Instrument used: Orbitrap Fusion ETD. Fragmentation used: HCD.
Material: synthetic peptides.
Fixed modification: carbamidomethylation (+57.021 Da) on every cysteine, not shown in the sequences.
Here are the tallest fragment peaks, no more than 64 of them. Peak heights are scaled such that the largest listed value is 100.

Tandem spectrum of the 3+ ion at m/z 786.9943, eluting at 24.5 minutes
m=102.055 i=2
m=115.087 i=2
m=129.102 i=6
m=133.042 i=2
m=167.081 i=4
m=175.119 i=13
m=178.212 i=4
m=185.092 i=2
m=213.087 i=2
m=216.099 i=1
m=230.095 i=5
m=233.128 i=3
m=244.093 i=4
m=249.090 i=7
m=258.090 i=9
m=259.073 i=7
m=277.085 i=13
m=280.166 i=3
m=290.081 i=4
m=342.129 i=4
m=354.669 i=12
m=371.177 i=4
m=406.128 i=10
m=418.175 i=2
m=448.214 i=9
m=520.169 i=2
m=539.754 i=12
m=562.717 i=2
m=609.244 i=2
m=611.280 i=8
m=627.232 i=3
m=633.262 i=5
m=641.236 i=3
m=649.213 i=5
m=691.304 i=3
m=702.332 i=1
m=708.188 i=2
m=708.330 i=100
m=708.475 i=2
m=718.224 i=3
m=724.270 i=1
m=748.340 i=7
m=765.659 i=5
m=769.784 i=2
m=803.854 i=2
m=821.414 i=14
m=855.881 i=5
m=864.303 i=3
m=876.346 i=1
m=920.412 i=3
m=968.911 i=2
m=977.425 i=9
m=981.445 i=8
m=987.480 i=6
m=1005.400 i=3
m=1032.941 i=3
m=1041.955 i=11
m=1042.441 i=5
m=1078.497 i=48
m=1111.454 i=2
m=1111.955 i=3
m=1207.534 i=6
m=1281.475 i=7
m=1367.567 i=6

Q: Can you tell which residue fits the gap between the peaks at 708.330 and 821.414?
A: Subtraction gives 113.084, which matches the residue mass of leucine or isoleucine (L/I) (113.084).

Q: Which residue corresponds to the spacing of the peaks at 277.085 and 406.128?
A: The residue matching the gap of 129.043 is glutamate (E), residue mass 129.043.

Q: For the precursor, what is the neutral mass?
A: By the relation M = (m/z − 1.00728) × 3, M is 2357.961 Da.

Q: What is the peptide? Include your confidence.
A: M(ox)EENESQKCEPCLPYSADR (99%)

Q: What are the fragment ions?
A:
708.330	y6
1078.497	y9
821.414	y7
175.119	y1
277.085	b2
539.754	y9++
354.669	y6++
1041.955	y17++
406.128	b3
977.425	y16++
258.090	PC internal
448.214	y4
981.445	y8
611.280	y5
1281.475	b10
249.090	a2
748.340	y12++
259.073	b2-H2O
1367.567	y11
1207.534	y10
1042.441	y17++ 13C
855.881	y14++
230.095	PC-CO internal
649.213	b5
765.659	prec-CH4SO+++
290.081	CE internal
244.093	EN internal
342.129	b3-CH4SO
371.177	PCL internal
1032.941	y17-H2O++
641.236	b10++
691.304	y6-NH3
920.412	y15++
864.303	b7
133.042	C(cam) immonium
968.911	y16-NH3++
213.087	b2-CH4SO
803.854	y13-NH3++
520.169	b4
769.784	b12++
102.055	E immonium
418.175	KCE internal
216.099	y4-NH3++

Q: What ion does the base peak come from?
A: Ion y6 is the peak at m/z 708.330: the last 6 residues (PYSADR), charge 1+.

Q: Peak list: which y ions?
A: y1, y4, y5, y6, y7, y8, y9, y10, y11, y12, y14, y15, y16 and y17.